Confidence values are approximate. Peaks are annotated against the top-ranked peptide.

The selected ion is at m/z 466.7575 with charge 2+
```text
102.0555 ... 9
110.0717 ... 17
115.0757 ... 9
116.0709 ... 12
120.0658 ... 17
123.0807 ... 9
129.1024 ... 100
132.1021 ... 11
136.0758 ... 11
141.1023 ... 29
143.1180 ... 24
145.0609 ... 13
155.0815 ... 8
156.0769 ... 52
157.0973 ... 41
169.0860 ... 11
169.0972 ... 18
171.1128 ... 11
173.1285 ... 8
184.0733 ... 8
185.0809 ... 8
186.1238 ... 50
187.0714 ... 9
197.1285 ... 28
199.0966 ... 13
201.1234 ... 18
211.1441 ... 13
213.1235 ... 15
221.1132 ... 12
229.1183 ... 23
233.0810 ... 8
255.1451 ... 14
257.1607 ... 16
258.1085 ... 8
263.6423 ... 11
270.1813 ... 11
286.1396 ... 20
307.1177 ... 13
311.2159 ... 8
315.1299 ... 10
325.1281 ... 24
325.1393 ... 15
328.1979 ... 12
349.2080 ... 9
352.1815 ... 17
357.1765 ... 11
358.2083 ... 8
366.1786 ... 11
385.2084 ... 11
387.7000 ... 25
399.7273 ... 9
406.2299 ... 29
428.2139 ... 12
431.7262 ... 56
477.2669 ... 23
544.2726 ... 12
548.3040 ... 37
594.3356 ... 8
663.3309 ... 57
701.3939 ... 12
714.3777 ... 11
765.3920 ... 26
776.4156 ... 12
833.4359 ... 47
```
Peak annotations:
mz,ion
120.0658,y1+
221.1132,y2+
349.2080,y3+
406.2299,y4+
477.2669,y5+
548.3040,y6+
663.3309,y7+
776.4156,y8+
833.4359,y9+
157.0973,b2+
270.1813,b3+
385.2084,b4+
102.0555,y1-H2O+
129.1024,a2+
257.1607,AGK internal
258.1085,DAA internal
286.1396,GLD internal
315.1299,DAAG internal
328.1979,AAGK internal
357.1765,GLDA internal
358.2083,AGKT internal
Possible peptides:
1. VGLDAAGKTT 0.99
Modifications: none
Theoretical neutral mass: 931.4975 Da
Mass error: +3.2 ppm
Explained intensity: 41%
Measured neutral mass: 931.500 Da
Stretches of unproven order: none

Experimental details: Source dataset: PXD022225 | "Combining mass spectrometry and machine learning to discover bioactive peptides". Derived from Mus musculus. Recorded for this sample: material: brain; strain: C57BL/KS; genotype: Lepr db/+; health: lean control; time: age 15 weeks. Undigested sample; no protease applied. MS/MS fragmentation: HCD.